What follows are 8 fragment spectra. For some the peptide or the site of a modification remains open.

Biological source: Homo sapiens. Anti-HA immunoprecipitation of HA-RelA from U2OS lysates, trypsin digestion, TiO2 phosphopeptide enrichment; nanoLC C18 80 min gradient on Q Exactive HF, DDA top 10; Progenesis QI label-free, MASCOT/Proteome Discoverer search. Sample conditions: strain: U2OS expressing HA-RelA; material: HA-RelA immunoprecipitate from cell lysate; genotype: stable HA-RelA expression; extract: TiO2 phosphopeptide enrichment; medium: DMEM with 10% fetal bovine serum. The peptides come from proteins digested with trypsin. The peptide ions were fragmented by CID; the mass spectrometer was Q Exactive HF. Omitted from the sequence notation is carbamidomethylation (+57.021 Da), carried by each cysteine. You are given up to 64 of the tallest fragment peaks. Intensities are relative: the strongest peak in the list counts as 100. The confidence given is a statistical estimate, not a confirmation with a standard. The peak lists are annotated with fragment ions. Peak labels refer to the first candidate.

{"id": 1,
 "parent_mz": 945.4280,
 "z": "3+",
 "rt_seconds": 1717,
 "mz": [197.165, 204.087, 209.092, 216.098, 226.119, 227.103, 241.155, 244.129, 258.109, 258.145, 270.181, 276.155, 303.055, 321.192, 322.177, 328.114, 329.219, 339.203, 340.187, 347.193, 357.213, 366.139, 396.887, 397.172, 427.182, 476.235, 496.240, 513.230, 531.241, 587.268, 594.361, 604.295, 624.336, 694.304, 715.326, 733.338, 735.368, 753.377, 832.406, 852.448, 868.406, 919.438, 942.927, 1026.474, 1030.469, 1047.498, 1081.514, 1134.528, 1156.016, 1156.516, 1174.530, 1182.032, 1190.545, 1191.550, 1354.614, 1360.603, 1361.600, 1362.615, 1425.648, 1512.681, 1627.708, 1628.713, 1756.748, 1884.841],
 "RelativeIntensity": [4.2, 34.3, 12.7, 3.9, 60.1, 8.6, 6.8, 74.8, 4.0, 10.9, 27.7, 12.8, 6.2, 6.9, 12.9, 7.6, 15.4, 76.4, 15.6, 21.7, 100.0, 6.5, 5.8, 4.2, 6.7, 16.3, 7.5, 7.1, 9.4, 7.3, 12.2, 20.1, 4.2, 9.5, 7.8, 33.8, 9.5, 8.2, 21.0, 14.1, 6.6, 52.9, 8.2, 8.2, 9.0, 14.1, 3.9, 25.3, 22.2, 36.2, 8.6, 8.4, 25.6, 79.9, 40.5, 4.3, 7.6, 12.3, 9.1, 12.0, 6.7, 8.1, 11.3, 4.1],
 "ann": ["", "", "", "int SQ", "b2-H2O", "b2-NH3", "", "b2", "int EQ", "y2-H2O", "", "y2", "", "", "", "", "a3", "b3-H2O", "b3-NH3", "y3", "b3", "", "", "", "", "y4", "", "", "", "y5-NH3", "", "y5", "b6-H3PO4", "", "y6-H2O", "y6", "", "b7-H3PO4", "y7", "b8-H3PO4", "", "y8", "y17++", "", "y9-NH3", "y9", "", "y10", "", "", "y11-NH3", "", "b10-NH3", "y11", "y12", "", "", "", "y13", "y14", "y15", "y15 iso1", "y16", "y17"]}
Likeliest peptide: DKLPST(ph)EVKEDSAYGSQSVEQEAEK, probability 0.55; DKLPS(ph)TEVKEDSAYGSQSVEQEAEK, probability 0.40
Species: Homo sapiens

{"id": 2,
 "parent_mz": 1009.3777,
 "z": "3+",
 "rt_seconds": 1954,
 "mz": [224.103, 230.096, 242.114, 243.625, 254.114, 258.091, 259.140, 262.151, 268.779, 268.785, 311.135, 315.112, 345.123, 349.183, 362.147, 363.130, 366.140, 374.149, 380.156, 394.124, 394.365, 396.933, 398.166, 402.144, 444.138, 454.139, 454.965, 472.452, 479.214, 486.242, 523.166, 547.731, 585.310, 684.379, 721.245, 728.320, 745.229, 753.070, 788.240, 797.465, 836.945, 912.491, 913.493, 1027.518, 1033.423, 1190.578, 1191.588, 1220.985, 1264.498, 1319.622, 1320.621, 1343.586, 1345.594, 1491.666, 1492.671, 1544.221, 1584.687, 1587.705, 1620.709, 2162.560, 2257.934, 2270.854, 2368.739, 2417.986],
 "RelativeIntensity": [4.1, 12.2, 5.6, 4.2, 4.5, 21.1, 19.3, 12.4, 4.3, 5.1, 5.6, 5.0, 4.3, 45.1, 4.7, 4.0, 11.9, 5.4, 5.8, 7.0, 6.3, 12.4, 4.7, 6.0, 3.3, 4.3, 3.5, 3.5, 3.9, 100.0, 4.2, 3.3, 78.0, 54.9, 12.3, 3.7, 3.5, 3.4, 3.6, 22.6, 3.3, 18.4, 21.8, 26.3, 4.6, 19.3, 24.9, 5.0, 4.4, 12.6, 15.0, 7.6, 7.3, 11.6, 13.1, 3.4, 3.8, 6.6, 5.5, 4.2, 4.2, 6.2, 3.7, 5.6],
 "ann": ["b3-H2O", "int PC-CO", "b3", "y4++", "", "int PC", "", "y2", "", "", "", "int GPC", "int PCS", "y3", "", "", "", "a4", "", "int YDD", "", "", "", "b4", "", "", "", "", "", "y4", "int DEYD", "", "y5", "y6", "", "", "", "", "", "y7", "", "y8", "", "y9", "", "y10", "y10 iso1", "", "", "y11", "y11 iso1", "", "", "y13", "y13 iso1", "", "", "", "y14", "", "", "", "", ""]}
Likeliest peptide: SGPCSS(ph)SSDSDSGDEGDEYDDIVVHSSR, probability 0.20; SGPCSSS(ph)SDSDSGDEGDEYDDIVVHSSR, probability 0.15; SGPCSSSS(ph)DSDSGDEGDEYDDIVVHSSR, probability 0.15; SGPCS(ph)SSSDSDSGDEGDEYDDIVVHSSR, probability 0.15

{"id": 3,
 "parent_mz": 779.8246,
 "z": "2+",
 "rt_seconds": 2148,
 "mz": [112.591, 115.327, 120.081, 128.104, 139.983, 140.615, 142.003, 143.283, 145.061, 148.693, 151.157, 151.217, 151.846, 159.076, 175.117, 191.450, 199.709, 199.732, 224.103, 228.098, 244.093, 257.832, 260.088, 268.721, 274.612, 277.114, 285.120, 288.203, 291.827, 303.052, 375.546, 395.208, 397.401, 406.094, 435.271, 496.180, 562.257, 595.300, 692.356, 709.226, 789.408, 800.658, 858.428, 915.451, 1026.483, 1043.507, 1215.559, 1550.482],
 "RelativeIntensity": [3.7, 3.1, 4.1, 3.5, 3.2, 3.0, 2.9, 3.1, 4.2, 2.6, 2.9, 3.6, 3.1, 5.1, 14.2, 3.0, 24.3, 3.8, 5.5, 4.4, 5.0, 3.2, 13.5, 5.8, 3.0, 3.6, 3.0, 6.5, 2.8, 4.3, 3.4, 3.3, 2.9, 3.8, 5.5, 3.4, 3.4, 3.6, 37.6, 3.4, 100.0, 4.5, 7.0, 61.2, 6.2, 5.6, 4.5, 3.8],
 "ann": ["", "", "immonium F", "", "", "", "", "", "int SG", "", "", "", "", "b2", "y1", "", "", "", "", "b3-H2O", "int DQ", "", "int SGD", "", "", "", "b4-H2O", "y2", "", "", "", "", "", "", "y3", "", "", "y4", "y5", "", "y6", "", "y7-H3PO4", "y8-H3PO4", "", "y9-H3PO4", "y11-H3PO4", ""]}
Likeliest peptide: ASSGDQGS(ph)PPCFLR, probability 0.99
Species: Homo sapiens

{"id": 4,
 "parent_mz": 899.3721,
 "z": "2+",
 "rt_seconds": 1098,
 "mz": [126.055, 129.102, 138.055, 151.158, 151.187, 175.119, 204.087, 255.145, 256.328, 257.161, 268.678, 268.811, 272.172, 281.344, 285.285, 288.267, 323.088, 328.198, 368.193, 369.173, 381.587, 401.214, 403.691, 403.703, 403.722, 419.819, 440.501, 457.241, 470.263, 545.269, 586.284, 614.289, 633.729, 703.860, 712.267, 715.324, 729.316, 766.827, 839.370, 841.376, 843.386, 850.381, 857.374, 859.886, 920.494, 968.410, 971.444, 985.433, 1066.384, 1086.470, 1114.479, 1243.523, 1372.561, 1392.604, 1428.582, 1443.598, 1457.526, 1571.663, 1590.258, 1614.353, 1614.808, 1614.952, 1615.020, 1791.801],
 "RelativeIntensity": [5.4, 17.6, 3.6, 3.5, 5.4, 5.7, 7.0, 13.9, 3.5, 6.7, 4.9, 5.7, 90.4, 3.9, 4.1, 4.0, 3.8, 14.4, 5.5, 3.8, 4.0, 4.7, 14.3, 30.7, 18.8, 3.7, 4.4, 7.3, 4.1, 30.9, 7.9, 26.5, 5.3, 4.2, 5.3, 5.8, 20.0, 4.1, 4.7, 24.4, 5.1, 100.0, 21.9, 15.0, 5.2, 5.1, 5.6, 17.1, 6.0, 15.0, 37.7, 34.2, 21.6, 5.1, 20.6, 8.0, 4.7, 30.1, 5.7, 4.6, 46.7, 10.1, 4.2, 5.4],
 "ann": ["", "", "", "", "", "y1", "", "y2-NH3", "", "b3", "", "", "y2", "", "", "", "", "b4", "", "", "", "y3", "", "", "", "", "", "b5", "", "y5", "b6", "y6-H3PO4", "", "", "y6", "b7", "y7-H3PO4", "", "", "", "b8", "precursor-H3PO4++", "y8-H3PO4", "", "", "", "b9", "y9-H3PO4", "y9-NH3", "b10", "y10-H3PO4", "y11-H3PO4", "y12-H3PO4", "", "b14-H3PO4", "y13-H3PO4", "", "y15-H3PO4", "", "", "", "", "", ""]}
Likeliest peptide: KGAAEEEQQDS(ph)GSEPR, probability 0.98
Species: Homo sapiens

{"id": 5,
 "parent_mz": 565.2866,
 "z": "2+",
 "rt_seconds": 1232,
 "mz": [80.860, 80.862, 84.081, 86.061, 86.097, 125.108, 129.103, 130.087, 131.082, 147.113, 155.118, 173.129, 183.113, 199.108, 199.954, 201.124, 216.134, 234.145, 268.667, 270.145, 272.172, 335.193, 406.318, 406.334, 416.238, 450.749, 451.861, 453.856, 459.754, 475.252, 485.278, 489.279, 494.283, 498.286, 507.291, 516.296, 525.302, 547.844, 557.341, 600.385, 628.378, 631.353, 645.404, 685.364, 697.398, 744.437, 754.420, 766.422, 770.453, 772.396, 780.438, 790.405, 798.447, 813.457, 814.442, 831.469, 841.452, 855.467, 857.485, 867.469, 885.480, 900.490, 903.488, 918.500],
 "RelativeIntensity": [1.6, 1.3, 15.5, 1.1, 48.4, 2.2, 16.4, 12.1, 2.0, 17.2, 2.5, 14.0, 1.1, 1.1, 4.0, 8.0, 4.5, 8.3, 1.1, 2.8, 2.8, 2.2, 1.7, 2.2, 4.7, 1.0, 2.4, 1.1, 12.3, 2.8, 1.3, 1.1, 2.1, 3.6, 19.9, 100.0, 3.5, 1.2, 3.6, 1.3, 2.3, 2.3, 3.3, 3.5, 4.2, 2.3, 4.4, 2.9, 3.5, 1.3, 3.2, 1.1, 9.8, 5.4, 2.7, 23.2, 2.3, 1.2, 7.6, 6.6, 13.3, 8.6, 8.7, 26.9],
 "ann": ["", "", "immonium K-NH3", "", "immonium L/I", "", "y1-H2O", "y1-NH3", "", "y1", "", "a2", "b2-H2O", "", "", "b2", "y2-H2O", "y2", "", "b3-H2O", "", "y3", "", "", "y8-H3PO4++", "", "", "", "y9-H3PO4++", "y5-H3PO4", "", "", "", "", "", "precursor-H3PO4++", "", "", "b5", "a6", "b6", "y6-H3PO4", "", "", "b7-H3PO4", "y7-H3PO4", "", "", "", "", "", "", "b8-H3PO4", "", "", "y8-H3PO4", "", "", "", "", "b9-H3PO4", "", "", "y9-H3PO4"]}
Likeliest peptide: LSSLRAS(ph)TSK, probability 0.98
Species: Homo sapiens

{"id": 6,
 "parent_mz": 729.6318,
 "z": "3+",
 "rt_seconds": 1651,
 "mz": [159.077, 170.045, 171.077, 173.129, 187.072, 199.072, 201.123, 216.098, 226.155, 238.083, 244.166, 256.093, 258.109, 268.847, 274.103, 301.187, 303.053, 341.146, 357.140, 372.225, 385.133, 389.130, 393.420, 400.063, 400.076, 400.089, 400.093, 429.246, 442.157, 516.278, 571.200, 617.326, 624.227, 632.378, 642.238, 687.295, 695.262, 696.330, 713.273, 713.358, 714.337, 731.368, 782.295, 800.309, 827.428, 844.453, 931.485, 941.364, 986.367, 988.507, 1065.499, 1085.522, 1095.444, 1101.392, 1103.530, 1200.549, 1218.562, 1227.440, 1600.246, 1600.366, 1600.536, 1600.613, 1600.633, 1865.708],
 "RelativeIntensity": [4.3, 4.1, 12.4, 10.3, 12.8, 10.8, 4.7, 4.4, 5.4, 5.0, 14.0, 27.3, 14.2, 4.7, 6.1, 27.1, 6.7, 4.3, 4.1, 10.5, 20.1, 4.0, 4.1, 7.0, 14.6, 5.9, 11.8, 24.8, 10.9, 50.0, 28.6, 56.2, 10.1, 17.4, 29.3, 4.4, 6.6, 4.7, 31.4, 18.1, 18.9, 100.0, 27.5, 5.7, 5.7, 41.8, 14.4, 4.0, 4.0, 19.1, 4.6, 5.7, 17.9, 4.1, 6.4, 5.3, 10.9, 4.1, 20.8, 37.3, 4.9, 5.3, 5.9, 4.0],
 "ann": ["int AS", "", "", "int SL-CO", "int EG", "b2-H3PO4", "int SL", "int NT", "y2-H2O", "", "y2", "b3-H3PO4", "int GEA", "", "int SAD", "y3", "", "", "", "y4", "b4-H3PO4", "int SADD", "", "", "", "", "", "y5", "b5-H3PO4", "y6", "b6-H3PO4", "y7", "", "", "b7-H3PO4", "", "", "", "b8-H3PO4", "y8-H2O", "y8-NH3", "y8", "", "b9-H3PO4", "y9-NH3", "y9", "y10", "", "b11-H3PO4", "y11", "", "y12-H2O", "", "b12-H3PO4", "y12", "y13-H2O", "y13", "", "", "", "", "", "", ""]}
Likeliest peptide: S(ph)EGEGEAASADDGSLNTSGAGPK, probability 0.98
Species: Homo sapiens

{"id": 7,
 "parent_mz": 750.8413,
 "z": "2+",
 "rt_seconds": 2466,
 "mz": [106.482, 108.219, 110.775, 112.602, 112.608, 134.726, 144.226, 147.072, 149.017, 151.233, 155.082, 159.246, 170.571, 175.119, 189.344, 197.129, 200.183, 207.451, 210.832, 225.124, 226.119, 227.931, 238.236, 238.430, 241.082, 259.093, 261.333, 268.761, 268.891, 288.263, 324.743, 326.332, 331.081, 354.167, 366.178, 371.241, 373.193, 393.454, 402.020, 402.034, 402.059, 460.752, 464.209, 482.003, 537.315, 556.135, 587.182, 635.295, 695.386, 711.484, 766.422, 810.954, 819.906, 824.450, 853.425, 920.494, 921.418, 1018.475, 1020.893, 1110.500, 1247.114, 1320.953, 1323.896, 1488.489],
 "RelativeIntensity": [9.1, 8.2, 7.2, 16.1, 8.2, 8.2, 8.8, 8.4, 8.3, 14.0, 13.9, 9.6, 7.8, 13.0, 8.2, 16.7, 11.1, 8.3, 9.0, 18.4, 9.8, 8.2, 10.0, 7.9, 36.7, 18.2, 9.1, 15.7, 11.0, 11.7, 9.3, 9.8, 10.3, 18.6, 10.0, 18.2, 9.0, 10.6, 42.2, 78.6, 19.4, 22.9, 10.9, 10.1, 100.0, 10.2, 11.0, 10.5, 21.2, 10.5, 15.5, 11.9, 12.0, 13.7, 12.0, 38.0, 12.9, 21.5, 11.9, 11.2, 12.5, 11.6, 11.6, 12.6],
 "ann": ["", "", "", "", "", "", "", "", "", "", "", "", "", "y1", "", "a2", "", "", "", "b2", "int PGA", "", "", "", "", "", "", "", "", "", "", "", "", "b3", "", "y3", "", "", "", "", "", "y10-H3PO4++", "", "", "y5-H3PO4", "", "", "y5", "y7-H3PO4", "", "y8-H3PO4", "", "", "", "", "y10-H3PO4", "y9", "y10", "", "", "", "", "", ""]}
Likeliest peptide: (pyro)-QLEEPGAGTPS(ph)PVR, probability 0.99

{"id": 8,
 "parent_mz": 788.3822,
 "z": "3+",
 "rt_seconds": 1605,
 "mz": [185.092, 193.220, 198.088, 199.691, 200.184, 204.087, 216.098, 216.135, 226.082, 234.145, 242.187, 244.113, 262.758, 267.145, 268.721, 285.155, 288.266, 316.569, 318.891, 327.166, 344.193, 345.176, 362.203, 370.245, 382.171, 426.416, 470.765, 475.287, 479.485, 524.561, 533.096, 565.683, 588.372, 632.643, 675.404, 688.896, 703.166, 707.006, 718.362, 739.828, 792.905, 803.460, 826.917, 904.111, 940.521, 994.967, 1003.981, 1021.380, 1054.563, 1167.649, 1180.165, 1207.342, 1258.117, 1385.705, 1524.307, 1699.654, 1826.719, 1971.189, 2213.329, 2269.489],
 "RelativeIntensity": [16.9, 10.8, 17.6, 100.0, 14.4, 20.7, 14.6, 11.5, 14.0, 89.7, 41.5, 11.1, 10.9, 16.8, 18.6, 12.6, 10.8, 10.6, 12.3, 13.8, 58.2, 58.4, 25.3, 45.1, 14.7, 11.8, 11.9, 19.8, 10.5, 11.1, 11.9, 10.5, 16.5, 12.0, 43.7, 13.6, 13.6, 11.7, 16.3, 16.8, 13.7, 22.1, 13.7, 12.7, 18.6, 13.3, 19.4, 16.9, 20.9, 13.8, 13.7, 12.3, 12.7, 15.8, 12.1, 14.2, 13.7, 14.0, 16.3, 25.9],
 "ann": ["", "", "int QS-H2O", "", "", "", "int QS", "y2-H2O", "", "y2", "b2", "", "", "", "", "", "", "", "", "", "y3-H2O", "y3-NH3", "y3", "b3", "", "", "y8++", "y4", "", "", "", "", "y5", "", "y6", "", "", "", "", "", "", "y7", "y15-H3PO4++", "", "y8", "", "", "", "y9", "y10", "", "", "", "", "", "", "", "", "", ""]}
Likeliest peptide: IKQNES(ph)ATDEINHQSLIQSK, probability 0.70; IKQNESAT(ph)DEINHQSLIQSK, probability 0.30
Species: Homo sapiens